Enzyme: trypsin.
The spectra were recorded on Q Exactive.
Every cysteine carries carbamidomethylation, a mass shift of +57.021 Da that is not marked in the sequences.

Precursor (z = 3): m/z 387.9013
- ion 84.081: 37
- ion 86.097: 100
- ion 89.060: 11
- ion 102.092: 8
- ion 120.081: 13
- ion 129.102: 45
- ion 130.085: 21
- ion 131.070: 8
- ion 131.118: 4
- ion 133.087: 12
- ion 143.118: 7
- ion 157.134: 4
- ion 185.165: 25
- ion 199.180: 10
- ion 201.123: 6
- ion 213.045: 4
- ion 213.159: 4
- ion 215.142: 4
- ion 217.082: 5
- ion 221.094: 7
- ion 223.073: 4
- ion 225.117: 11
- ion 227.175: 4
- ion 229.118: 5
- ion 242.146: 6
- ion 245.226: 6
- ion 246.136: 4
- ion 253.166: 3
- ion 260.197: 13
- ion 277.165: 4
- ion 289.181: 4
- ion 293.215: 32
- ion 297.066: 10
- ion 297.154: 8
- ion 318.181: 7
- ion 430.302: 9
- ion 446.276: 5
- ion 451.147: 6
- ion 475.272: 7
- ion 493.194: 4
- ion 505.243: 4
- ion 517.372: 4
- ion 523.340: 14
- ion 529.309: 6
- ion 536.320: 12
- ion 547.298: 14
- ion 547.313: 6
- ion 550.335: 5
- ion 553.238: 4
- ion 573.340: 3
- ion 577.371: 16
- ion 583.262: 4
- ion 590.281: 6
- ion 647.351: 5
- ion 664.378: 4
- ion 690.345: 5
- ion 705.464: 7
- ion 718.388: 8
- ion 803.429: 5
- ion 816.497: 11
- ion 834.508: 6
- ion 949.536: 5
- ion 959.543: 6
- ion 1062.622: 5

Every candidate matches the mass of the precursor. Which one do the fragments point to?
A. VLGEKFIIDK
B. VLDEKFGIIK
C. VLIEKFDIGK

B, which is VLDEKFGIIK. Matched b and y ions stand at 4 for A, 9 for B and 4 for C.

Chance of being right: 0.99
Peak annotations:
immonium L/I: 86.097
y1-H2O+: 129.102
immonium K-NH3: 84.081
a2+: 185.165
y1-NH3+: 130.085
y5+: 577.371
immonium F: 120.081
y2+: 260.197
y7-H2O+: 816.497
y4+: 430.302
y8++: 475.272
int FGI: 318.181
y6+: 705.464
y7+: 834.508
int KFGI: 446.276
y8+: 949.536
y9+: 1062.622
b2+: 213.159